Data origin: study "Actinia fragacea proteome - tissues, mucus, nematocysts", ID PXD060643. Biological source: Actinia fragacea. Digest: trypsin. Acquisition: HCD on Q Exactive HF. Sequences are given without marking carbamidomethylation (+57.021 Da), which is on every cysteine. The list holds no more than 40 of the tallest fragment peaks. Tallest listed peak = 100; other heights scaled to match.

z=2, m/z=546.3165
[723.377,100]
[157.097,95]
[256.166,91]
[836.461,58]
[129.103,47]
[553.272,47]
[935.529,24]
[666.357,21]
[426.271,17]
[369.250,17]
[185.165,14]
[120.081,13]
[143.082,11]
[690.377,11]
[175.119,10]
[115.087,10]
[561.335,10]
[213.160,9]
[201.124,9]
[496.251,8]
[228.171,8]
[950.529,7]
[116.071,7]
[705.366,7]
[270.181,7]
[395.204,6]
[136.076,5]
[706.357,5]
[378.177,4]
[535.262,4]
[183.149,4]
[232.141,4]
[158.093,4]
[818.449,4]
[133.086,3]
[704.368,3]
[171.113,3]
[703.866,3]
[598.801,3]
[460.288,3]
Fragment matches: a1 at 129.103 | immonium Y at 136.076 | b1 at 157.097 | y1-NH3 at 158.093 | internal-LG at 171.113 | y1 at 175.119 | internal-VL-CO at 185.165 | internal-VL at 213.160 | a2 at 228.171 | y2 at 232.141 | b2 at 256.166 | internal-VLG at 270.181 | b3 at 369.250 | y3-NH3 at 378.177 | y3 at 395.204 | b4 at 426.271 | y4 at 496.251 | y5-H2O at 535.262 | y5 at 553.272 | y6 at 666.357 | y7-H2O at 705.366 | y7-NH3 at 706.357 | y7 at 723.377 | y8-H2O at 818.449 | y8 at 836.461 | y9 at 935.529
Suggested sequence: (+43.01)-IVLGLGTYGR
Est. probability: 90%
Mods: carbamylation on the N-terminus
Formula: C49H82N14O14
Theoretical neutral mass: 1090.6135 Da
Bonds covered: 9 of 9
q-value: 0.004
Measured neutral mass: 1090.618 Da
Order taken from the database: none